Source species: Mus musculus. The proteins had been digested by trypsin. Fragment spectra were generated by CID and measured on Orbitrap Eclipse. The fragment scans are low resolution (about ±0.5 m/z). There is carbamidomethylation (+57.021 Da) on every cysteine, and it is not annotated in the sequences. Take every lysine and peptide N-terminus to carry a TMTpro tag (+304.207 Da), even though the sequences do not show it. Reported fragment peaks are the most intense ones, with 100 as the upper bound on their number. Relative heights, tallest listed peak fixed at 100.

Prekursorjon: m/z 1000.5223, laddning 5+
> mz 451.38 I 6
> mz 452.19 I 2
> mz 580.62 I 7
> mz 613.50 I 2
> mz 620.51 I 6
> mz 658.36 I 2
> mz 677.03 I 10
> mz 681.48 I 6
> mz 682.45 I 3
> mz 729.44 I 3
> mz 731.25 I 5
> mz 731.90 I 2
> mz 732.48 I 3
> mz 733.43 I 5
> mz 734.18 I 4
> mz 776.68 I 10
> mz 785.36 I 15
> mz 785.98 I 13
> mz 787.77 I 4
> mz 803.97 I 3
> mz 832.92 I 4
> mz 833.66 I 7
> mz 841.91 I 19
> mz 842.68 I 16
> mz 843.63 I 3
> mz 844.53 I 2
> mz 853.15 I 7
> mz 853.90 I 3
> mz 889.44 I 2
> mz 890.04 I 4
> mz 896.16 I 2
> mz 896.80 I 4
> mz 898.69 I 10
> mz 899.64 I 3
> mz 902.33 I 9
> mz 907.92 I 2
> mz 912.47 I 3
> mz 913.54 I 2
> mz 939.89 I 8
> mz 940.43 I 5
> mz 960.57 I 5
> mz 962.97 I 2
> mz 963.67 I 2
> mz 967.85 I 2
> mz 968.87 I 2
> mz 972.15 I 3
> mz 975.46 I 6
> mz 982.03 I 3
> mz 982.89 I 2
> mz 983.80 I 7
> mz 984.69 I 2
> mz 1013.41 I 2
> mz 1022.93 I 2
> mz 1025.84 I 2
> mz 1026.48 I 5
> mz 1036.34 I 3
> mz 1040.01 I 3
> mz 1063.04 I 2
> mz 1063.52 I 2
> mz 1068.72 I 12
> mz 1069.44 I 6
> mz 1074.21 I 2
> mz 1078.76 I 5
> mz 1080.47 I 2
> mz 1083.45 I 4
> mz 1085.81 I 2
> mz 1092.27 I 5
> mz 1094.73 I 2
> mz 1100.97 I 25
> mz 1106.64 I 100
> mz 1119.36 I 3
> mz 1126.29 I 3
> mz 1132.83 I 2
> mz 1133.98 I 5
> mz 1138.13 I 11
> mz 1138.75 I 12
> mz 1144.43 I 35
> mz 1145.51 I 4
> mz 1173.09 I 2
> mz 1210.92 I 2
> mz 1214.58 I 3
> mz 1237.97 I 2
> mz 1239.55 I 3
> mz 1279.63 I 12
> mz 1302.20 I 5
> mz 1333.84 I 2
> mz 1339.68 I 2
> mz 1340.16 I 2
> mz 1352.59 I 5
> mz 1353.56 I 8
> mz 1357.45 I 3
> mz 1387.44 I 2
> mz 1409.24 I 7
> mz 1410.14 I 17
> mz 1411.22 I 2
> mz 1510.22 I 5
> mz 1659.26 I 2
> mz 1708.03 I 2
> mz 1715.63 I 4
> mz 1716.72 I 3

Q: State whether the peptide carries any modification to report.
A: No, there is none to report.

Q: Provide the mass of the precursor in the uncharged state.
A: Result 4997.575 Da; calc: (m/z − 1.00728) × 5.

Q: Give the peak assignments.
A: 1106.64 b_25 3+; 1144.43 b_26 3+; 841.91 y_4; 1279.63 b_18 2+; 677.03 b_10 2+; 898.69 b_6; 580.62 y_2; 681.48 y_3; 1510.22 b_22 2+; 1715.63 b_26 2+; 899.64 b_6 isotope; 682.45 y_3 isotope

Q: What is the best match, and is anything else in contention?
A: AYSGSQIDILIDQGKDDEFLSNGQLLPDNFIAACTEK [very high, 99%]

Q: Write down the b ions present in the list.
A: b6, b10, b18, b22, b25 and b26.

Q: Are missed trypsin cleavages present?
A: 1 in total, after K15.

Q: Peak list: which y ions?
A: y2, y3 and y4.